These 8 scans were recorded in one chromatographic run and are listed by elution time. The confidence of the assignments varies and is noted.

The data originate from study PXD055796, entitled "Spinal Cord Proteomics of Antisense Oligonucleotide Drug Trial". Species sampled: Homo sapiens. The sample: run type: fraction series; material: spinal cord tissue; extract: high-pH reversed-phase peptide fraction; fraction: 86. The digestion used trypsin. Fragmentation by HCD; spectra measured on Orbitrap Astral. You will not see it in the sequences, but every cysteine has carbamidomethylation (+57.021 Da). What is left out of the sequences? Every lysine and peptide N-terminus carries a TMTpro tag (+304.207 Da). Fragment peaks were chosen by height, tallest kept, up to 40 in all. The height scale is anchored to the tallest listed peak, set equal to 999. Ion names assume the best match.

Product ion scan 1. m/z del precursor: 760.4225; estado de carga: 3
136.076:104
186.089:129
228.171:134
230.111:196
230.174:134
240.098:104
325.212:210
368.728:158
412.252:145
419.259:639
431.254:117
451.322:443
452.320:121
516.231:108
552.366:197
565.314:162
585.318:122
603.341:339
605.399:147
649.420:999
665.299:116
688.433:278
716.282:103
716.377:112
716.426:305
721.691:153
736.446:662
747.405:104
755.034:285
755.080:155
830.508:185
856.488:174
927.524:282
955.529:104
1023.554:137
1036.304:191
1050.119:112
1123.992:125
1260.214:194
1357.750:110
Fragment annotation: y1 +K at 451.32 | y2 +T at 552.37 | y3 +P at 649.42 | y3 2+ at 325.21 | y4 +S at 736.45 | y4 2+ at 368.73 | b1 +N at 419.26 | b3 +PS at 603.34 | b4 +L at 716.43 | b8 2+ at 565.31 | b5-NH3 at 856.49 | b6-NH3 at 927.52 | b9-NH3 2+ at 585.32 | a4 at 688.43 | int. QG at 186.09 | int. QT at 230.11
Rank 1: NPSLR(+0.98)AQGGQTQSPTK
Match confidence: more likely than not
Alternatives: NPSLRAQ(+0.98)GGQTQSPTK (less likely)

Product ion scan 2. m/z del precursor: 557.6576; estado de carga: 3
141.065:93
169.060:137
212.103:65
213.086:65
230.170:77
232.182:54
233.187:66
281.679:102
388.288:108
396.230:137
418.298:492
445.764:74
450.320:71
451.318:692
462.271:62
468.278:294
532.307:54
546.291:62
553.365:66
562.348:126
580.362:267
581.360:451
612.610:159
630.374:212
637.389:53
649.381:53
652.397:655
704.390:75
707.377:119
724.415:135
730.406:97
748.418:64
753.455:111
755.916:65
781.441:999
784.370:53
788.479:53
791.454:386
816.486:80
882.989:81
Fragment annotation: y1 +K at 451.32 | y2 +E at 580.36 | y3 +G at 637.39 | y5 +AT(-18.01) at 791.45 | y5 2+ at 396.23 | y6 2+ +V at 445.76 | b1 +Y at 468.28 | b2 +L at 581.36 | b3 +A at 652.40 | b4 +E at 781.44 | y2-H2O at 562.35 | y2-H2O 2+ at 281.68 | a2 at 553.37 | int. T(-18.01)G at 141.07 | int. AT(-18.01)G at 212.10
Rank 1: YLAEVAT(-18.01)GEK
Match confidence: highly likely
Calculated monoisotopic mass: 1669.9536 Da
Backbone bonds with an ion: 8 of 9

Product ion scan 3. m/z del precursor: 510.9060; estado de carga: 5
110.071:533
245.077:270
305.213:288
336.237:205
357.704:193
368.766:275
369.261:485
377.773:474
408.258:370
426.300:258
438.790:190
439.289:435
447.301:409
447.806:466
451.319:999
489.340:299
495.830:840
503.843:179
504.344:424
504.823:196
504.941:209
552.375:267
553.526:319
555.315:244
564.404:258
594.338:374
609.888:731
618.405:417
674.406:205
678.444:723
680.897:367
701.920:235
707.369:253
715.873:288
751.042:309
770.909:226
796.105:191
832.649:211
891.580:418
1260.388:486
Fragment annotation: y1 +K at 451.32 | y2 +I at 564.40 | y3 +N at 678.44 | y4 2+ +H at 408.26 | y9 2+ at 715.87 | b1 2+ +K at 369.26 | b2 2+ +R(+0.98) at 447.81 | b3 2+ +I at 504.34 | b5 2+ +LD at 618.41 | y9-NH3 2+ at 707.37 | b2-NH3 2+ at 439.29 | b3-NH3 2+ at 495.83 | b4-NH3 2+ at 552.38 | b5-NH3 2+ at 609.89 | b6-NH3 2+ at 674.41 | int. DE at 245.08 | imm. H at 110.07 | intact tag at 305.21
Rank 1: KR(+0.98)ILDEIEEHNIK
Match confidence: highly likely
Calculated monoisotopic mass: 2549.4999 Da
Backbone bonds with an ion: 9 of 12

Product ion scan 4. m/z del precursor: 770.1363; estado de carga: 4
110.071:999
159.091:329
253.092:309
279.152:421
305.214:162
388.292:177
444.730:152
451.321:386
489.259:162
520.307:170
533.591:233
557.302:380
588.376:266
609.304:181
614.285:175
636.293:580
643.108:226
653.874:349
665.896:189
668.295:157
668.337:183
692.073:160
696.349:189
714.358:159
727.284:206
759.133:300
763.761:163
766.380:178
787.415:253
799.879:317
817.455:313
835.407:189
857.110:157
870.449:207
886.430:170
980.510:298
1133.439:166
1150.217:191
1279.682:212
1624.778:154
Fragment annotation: y1 +K at 451.32 | y2 +H at 588.38 | y4 +DN at 817.46 | y5 +Y at 980.51 | y7 +WL at 1279.68 | y19 3+ at 886.43 | b2 +DH at 557.30 | b2 2+ at 279.15 | b4 +MV at 787.42 | b5 2+ +T at 444.73 | b8 2+ +MHD at 636.29 | b11 2+ +VLD at 799.88 | b11 3+ at 533.59 | b12 2+ +A at 835.41 | b5-H2O at 870.45 | int. HD at 253.09 | imm. H at 110.07 | imm. W at 159.09 | intact tag at 305.21
Rank 1: DHMVTMHDVLDAQWLYDNHK as its M+1 isotope
Match confidence: almost certain
Calculated monoisotopic mass: 3075.5192 Da
Backbone bonds with an ion: 12 of 19

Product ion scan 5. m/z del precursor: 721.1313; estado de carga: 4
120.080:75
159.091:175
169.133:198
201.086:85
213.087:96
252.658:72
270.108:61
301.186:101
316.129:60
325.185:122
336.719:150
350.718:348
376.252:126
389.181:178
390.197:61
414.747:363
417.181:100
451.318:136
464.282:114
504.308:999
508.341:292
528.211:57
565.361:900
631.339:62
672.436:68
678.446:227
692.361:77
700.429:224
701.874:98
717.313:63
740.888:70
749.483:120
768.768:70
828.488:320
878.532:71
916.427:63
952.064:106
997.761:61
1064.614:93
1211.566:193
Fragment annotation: y1 +K at 451.32 | y2 +G at 508.34 | y3 +G at 565.36 | y4 +L at 678.45 | y5 +A at 749.48 | y6 +E at 878.53 | y7 +W at 1064.61 | y10 2+ +DGF at 692.36 | y11 2+ +P at 740.89 | b1 +A at 376.25 | b2 +Q at 504.31 | b4 +PV at 700.43 | b5 +Q at 828.49 | a4 at 672.44 | int. AE at 201.09 | int. PD at 213.09 | int. PDG at 270.11 | int. WE at 316.13 | int. QPV at 325.19 | imm. F at 120.08 | imm. W at 159.09
Rank 1: AQPVQVAEGSEPDGFWEALGGK as its M+1 isotope
Match confidence: almost certain
Calculated monoisotopic mass: 2879.4951 Da
Backbone bonds with an ion: 13 of 21

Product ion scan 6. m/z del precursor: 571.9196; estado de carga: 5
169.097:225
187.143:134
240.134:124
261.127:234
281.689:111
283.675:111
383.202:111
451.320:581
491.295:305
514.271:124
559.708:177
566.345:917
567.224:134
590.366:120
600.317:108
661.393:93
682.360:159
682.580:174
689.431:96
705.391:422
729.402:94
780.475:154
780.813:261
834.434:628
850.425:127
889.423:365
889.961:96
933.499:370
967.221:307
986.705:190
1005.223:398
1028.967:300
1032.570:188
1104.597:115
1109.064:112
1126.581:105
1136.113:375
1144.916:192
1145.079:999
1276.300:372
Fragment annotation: y1 +K at 451.32 | y2 +D at 566.35 | y2 2+ at 283.68 | y4 +TL at 780.48 | b1 +W at 491.30 | b2 +V at 590.37 | b3 +D at 705.39 | b4 +E at 834.43 | b5 +V at 933.50 | b6 +V at 1032.57 | int. PAA at 240.13
Rank 1: WVDEVVPAAPYVTTLETLDK as its M+1 isotope
Match confidence: highly likely
Calculated monoisotopic mass: 2853.5661 Da
Backbone bonds with an ion: 9 of 19

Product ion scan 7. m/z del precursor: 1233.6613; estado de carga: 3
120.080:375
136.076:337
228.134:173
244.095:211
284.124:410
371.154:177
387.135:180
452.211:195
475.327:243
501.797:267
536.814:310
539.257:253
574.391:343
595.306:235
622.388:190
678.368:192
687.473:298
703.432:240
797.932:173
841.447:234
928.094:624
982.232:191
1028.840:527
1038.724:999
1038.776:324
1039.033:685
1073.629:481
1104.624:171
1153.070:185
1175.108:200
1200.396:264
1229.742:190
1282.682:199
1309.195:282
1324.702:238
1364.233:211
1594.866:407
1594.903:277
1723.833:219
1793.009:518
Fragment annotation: y14 at 1594.87 | y14 2+ at 797.93 | b2 +VA at 475.33 | b3 +V at 574.39 | b4 +I at 687.47 | b8 at 1073.63 | imm. Y at 136.08
Rank 1: VAVIADEAYSPADSVLPTPVAEHSLELMLLSR as its M+1 isotope
Match confidence: about even

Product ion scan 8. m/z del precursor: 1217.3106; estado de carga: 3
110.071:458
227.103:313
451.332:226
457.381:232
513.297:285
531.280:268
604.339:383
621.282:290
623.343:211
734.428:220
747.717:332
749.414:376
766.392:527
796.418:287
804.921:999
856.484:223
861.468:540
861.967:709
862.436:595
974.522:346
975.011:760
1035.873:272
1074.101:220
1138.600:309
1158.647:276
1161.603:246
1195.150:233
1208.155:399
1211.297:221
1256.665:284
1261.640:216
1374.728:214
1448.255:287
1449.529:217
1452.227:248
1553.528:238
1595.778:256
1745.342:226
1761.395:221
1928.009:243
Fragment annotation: y5 at 621.28 | y7 +QL at 862.44 | b8 2+ at 604.34 | b11 2+ +WSQ at 804.92 | b12 2+ +L at 861.47 | b14 2+ +PE at 974.52 | b11-NH3 2+ at 796.42 | b12 2+ isotope at 861.97
Rank 1: SYRPAQVTWSQLPEVVELGILDQLSTEER as its M+2 isotope
Match confidence: about even
Alternatives: SYRPAQVTWSQLPEVVELGILDQ(+0.98)LSTEER as its M+1 isotope (less likely)